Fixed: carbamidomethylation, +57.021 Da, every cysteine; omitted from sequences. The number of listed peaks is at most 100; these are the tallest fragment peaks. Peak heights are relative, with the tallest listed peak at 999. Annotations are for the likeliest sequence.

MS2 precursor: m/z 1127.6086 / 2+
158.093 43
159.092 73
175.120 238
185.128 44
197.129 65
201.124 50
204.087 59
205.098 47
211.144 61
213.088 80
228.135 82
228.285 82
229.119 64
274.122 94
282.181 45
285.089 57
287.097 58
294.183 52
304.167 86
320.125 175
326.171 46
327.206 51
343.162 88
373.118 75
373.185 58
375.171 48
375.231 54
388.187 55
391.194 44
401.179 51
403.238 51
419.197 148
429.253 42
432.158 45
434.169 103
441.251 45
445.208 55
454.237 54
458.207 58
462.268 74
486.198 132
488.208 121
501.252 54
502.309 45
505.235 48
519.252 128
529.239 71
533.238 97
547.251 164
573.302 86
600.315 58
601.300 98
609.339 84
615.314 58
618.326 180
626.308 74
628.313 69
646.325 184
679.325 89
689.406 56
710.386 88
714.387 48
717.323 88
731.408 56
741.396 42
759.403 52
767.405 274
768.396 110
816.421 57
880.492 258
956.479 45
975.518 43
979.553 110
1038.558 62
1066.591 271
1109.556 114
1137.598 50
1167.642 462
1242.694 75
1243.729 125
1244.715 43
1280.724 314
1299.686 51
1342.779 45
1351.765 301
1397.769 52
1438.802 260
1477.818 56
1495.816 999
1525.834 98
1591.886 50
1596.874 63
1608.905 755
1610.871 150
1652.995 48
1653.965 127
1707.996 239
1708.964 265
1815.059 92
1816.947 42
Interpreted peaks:
175.120 → y1 +R
375.231 → y3 +SL
462.268 → y4 +S
609.339 → y5 +F
710.386 → y6 +T
767.405 → y7 +G
880.492 → y8 +L
979.553 → y9 +V
1066.591 → y10 +S
1167.642 → y11 +T
1280.724 → y12 +I
1351.765 → y13 +A
1438.802 → y14 +S
1495.816 → y15 +G
1608.905 → y16 +L
228.135 → b3 +GGI
343.162 → b4 +D
547.251 → b6 +GF
646.325 → b7 +V
759.403 → b8 +L
816.421 → b9 +G
158.093 → y1-NH3
1477.818 → y15-H2O
1591.886 → y16-NH3
529.239 → b6-H2O
628.313 → b7-H2O
741.396 → b8-H2O
956.479 → b11-H2O
618.326 → a7
731.408 → a8
185.128 → int. AI
201.124 → int. SL
205.098 → int. GF
229.119 → int. ID
304.167 → int. GFV
320.125 → int. DGF
419.197 → int. DGFV
ID: GGIDGFVLGSAITSVLGTFSSLR
Certainty: 0.99
PTMs: none; Theoretical neutral mass: 2253.2005 Da; Error: +1.0 ppm; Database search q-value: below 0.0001; Source protein: Uncharacterized protein (A0A8R1WMI8); Observed mass: 2253.203 Da; Residues whose order the peaks leave open: G1-I3, G5-F6, S21-L22

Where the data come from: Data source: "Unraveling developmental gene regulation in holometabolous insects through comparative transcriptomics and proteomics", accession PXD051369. The biological source of the sample is Bombyx mori. The sample: material: whole animal; time: pupa, day 3 post-pupation; stage: pupa. Proteins were digested with trypsin. Setup: Orbitrap Exploris 480, HCD.